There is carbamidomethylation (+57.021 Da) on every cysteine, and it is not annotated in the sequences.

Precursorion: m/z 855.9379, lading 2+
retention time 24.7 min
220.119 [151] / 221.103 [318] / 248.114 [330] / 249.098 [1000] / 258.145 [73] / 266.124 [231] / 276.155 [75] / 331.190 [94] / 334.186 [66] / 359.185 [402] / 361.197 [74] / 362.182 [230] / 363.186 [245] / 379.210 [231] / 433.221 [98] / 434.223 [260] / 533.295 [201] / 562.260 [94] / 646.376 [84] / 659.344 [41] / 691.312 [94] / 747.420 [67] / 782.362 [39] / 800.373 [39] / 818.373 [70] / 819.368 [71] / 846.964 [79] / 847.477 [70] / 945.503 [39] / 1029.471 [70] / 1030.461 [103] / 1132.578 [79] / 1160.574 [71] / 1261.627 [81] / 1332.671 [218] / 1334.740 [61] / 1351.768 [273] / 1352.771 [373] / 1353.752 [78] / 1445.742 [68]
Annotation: 276.155 (y2), 363.186 (y3), 434.223 (y4), 533.295 (y5), 646.376 (y6), 747.420 (y7), 1132.578 (y10), 1261.627 (y11), 1332.671 (y12), 1445.742 (y13), 266.124 (b2), 379.210 (b3), 258.145 (y2-H2O), 248.114 (b2-H2O), 249.098 (b2-NH3), 361.197 (b3-H2O), 362.182 (b3-NH3), 433.221 (b4-NH3), 562.260 (b5-NH3), 691.312 (b6-NH3), 818.373 (b7-H2O), 819.368 (b7-NH3), 1160.574 (b10-H2O)
Peptide call: QHIAEEQQTLVASEK (99%)
Modified residues: none; Matched intensity: 64%; Bonds covered: 10 of 14; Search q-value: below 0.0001; Protein: Dynein heavy chain (LMXM_23_1310, E9AWF1); Species: Leishmania mexicana; Neutral mass: 1709.861 Da; Residues whose order the peaks leave open: Q1-H2, E6-Q8, E14-K15

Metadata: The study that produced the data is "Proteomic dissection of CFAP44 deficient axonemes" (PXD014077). Taxon: Leishmania mexicana MHOM/GT/2001/U1103. The study asks how loss of the axonemal protein CFAP44 changes the protein composition of the Leishmania mexicana flagellar axoneme. Flagellar skeletons were purified from CFAP44 knockout promastigotes and the parental Cas9 T7 line and compared by label-free quantitative proteomics. Conditions of this sample: strain: MHOM/GT/2001/U1103 Cas9 T7; material: flagellar skeletons (axonemes) of promastigotes; genotype: parental (Cas9 T7); extract: detergent- and salt-insoluble flagellar skeleton fraction. Cleavage enzyme: trypsin. Fragmentation was carried out by HCD, with Q Exactive as the instrument.